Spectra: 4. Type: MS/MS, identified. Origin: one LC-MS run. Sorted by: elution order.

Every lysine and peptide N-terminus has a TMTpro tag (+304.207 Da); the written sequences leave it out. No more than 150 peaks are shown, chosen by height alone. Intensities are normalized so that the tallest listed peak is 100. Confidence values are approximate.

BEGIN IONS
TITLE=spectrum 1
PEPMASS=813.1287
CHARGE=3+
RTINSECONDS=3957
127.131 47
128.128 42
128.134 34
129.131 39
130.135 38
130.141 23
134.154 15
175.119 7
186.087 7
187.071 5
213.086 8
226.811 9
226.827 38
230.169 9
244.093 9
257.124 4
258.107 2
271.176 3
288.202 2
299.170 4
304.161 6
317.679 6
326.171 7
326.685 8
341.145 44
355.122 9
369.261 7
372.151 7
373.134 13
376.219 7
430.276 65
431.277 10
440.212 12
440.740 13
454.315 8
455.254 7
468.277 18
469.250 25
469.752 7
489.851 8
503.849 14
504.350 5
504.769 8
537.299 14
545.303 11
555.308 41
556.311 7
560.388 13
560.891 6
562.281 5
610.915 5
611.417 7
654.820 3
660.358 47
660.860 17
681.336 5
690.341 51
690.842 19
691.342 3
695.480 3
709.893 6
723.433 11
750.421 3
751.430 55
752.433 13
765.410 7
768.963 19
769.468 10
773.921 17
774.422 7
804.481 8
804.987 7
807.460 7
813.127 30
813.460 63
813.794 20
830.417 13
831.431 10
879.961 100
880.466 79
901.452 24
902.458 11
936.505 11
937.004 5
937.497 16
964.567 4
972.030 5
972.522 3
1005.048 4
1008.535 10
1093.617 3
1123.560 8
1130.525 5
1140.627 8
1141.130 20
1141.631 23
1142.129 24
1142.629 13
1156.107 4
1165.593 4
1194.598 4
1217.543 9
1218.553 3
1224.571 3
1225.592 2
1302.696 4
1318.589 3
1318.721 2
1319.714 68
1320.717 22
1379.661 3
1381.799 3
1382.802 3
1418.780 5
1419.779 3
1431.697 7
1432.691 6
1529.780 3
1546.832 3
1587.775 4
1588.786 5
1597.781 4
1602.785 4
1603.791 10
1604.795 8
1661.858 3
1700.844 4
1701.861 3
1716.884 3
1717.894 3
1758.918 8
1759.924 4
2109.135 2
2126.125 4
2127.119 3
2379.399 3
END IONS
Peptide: KIGVLTSGGDAPGMN(+0.98)AAIR, very high, 99%
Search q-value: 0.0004
Peak annotations:
175.119 y1
288.202 y2
430.276 y4
545.303 y5
830.417 y8
901.452 y9
1130.525 y12
1217.543 y13
1318.589 y14
1431.697 y15
1587.775 y17
1700.844 y18
369.261 b1++
454.315 b3++
503.849 b4++
560.388 b5++
610.915 b6++
768.963 b10++
804.481 b11++
271.176 y2-NH3
807.460 precursor-NH3+++
813.127 precursor+++
244.093 GDA internal
258.107 N(+0.98)AA internal
341.145 GDAP internal
127.131 tag reporter
128.128 tag reporter
128.134 tag reporter
129.131 tag reporter
130.135 tag reporter
130.141 tag reporter
134.154 tag reporter
431.277 y4 isotope
504.350 b4++ isotope
560.891 b5++ isotope
611.417 b6++ isotope
769.468 b10++ isotope
804.987 b11++ isotope
813.460 precursor+++ isotope
813.794 precursor+++ 2nd isotope
902.458 y9 isotope
1218.553 y13 isotope
1432.691 y15 isotope
1588.786 y17 isotope
1701.861 y18 isotope

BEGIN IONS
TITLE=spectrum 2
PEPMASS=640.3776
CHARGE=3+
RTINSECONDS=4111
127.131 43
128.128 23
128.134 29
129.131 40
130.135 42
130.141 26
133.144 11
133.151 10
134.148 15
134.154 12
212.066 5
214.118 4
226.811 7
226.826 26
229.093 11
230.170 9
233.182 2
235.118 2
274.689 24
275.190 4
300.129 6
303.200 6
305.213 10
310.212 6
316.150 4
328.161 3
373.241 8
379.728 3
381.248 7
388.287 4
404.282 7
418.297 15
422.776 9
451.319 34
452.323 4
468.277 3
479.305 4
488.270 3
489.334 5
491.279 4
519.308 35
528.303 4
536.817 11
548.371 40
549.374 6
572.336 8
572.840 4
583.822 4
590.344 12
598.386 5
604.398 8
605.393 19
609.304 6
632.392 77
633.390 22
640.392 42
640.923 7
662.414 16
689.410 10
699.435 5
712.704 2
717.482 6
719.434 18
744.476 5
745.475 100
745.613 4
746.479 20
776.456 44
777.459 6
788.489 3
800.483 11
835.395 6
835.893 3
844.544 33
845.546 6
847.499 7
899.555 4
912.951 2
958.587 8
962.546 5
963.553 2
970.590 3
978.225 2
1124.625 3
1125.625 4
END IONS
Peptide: VDILVNNAGGGGPK, very high, 99%
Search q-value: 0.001
Peak annotations:
451.319 y1
548.371 y2
274.689 y2++
605.393 y3
303.200 y3++
662.414 y4
719.434 y5
776.456 y6
847.499 y7
404.282 b1
519.308 b2
632.392 b3
745.475 b4
844.544 b5
958.587 b6
604.398 a3
717.482 a4
214.118 VN internal
229.093 NN internal
300.129 NNA internal
328.161 VNN internal
305.213 cleaved tag
127.131 tag reporter
128.128 tag reporter
128.134 tag reporter
129.131 tag reporter
130.135 tag reporter
130.141 tag reporter
133.144 tag reporter
133.151 tag reporter
134.148 tag reporter
134.154 tag reporter
275.190 y2++ isotope
452.323 y1 isotope
549.374 y2 isotope
633.390 b3 isotope
746.479 b4 isotope
777.459 y6 isotope
845.546 b5 isotope

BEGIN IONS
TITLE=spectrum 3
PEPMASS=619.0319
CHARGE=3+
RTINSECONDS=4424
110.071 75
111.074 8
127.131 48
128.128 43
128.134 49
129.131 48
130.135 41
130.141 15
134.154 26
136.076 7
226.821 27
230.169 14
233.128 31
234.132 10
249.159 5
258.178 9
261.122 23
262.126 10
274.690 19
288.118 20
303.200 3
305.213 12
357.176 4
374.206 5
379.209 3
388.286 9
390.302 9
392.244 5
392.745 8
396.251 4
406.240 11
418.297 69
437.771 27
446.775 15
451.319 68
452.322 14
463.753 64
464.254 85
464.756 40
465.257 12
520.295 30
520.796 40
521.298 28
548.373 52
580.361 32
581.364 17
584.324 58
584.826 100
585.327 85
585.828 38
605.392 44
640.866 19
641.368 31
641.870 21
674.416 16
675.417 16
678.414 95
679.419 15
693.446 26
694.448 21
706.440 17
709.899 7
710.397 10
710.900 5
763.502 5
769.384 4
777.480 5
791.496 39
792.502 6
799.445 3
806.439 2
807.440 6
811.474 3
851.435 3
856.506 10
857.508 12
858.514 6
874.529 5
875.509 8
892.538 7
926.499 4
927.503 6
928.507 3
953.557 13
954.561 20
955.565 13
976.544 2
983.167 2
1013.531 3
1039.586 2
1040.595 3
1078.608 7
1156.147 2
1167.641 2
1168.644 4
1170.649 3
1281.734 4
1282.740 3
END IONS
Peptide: LPYITADATGPK, very high, 99%
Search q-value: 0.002
Peak annotations:
451.319 y1
548.373 y2
274.690 y2++
605.392 y3
303.200 y3++
706.440 y4
777.480 y5
418.297 b1
678.414 b3
791.496 b4
892.538 b5
1078.608 b7
710.397 y11-H2O++
874.529 b5-H2O
390.302 a1
763.502 a4
288.118 TAD internal
374.206 PYI internal
136.076 imm. Y
305.213 cleaved tag
127.131 tag reporter
128.128 tag reporter
128.134 tag reporter
129.131 tag reporter
130.135 tag reporter
130.141 tag reporter
134.154 tag reporter
452.322 y1 isotope
679.419 b3 isotope
710.900 y11-H2O++ isotope
792.502 b4 isotope

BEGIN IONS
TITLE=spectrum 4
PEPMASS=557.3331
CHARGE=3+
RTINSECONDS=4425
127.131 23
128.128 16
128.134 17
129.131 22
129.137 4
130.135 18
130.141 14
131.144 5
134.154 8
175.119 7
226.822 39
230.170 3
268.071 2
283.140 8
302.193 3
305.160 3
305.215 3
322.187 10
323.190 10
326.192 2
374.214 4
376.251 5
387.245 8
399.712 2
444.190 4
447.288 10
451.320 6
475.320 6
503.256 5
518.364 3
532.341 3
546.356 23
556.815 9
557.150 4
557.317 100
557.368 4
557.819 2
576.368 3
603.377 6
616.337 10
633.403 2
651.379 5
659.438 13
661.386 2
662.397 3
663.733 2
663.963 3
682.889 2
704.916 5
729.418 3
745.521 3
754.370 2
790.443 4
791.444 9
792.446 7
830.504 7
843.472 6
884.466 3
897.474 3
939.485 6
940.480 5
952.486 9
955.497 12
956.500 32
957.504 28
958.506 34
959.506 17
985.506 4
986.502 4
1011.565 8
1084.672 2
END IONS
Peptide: AAVLPANLIQ(+0.98)AQR, high, 90%; alternatively AAVLPANLIQAQ(+0.98)R, very low, 10%
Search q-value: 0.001
Peak annotations, taking the likeliest candidate:
175.119 y1
374.214 y3
503.256 y4
616.337 y5
729.418 y6
843.472 y7
1011.565 y9
376.251 b1
447.288 b2
546.356 b3
659.438 b4
897.474 y8-NH3
518.364 a3
283.140 PAN internal
305.215 cleaved tag
127.131 tag reporter
128.128 tag reporter
128.134 tag reporter
129.131 tag reporter
129.137 tag reporter
130.135 tag reporter
130.141 tag reporter
131.144 tag reporter
134.154 tag reporter

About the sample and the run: The protease here was trypsin. MS/MS acquired on Orbitrap Fusion Lumos.